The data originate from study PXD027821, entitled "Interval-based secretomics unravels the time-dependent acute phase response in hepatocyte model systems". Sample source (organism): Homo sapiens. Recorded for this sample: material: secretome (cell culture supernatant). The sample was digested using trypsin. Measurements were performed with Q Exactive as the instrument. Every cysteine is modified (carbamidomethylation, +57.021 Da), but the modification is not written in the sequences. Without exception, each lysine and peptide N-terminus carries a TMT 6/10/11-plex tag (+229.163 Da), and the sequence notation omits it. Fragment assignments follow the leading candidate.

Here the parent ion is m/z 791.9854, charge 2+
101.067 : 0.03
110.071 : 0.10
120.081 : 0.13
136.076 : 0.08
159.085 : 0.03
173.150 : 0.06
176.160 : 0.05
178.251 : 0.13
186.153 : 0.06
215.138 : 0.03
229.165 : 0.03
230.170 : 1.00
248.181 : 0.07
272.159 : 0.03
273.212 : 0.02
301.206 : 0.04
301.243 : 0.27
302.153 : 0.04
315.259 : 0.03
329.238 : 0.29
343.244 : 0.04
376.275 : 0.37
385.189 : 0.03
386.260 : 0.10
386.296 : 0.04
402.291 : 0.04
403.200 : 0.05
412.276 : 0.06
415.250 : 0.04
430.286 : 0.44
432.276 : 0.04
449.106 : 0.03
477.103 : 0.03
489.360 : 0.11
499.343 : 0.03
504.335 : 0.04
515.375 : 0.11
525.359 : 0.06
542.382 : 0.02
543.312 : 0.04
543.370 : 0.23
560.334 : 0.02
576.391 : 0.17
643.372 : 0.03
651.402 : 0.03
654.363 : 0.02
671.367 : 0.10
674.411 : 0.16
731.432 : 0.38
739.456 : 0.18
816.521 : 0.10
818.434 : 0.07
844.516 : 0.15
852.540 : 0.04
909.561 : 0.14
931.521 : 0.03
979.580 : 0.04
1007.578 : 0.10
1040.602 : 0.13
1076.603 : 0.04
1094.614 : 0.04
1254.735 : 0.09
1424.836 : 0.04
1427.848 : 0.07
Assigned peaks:
136.076	imm(Y)
215.138	TI internal
230.170	cleaved tag
301.243	a1
302.153	IMG internal
329.238	b1
376.275	y1
402.291	a2
403.200	TIMG internal
412.276	b2-H2O
430.286	b2
489.360	y2
515.375	a3
525.359	b3-H2O
543.370	b3
576.391	y3
674.411	b4
731.432	b5
739.456	y4
816.521	a6
844.516	b6
852.540	y5
909.561	y6
979.580	a7
1007.578	b7
1040.602	y7
1076.603	b8-H2O
1094.614	b8
1254.735	y9
Proposed sequence: VTIMGIYSIK - confident, 99%
Formula: C68[13C]8H129N13[15N]2O18S; Mass error: -0.5 ppm; Cleavages seen: 9 of 9; Observed mass: 1581.956 Da